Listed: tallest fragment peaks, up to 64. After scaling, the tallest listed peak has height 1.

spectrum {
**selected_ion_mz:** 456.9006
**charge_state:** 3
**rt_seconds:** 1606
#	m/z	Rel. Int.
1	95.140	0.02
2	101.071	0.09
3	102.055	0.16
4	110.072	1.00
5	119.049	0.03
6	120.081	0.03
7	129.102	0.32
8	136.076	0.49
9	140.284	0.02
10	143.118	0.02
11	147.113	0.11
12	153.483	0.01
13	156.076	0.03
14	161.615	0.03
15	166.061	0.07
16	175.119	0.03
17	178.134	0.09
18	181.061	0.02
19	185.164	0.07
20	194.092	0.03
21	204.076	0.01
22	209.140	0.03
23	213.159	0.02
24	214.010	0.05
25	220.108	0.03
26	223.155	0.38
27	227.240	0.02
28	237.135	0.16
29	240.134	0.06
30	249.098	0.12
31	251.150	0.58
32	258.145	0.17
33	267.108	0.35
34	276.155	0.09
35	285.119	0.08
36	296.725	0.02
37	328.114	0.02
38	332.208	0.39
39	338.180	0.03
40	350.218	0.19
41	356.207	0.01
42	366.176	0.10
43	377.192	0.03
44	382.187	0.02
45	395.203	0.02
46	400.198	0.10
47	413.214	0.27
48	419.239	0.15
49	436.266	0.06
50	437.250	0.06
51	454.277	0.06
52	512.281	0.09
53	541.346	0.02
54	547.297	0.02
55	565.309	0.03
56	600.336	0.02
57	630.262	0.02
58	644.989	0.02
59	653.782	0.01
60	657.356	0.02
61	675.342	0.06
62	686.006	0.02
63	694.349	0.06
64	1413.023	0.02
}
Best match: HLVSQEYVHEK
Confidence: high
Alternative assignments: n/a
Chemical formula: C61H93N17O19
Calculated mass: 1367.6834 Da
Share of listed intensity explained: 85%
Cleavages seen: 9 of 10
Taxon: Saccharomyces cerevisiae
Observed mass: 1367.680 Da
Peak identities: 101.071 [immonium Q]; 102.055 [immonium E]; 110.072 [immonium H]; 129.102 [y1-H2O]; 136.076 [immonium Y]; 147.113 [y1]; 185.164 [int(LV-CO)]; 209.140 [int(VH-CO)]; 213.159 [int(LV)]; 223.155 [a2]; 237.135 [int(VH)]; 249.098 [int(HE-H2O)]; 251.150 [b2]; 258.145 [y2-H2O]; 267.108 [int(HE)]; 276.155 [y2]; 332.208 [b3-H2O]; 338.180 [y5++]; 350.218 [b3]; 366.176 [int(VHE)]; 395.203 [y3-H2O]; 400.198 [int(YVH)]; 413.214 [y3]; 419.239 [b4-H2O]; 437.250 [b4]; 512.281 [y4]; 547.297 [b5-H2O]; 565.309 [b5]; 675.342 [y5]; 694.349 [b6]

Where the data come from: Material from Saccharomyces cerevisiae was analysed. Baker's yeast strains (wild type, RPN4 deletion, and reduced-proteasome PRE1 promoter mutant) were exposed briefly to ethanol. The proteomes were compared to see how the ubiquitin-proteasome system and Rpn4 shape the ethanol stress response. Conditions of this sample: medium: YPD. The protease used was trypsin. MS/MS acquired on Q Exactive HF.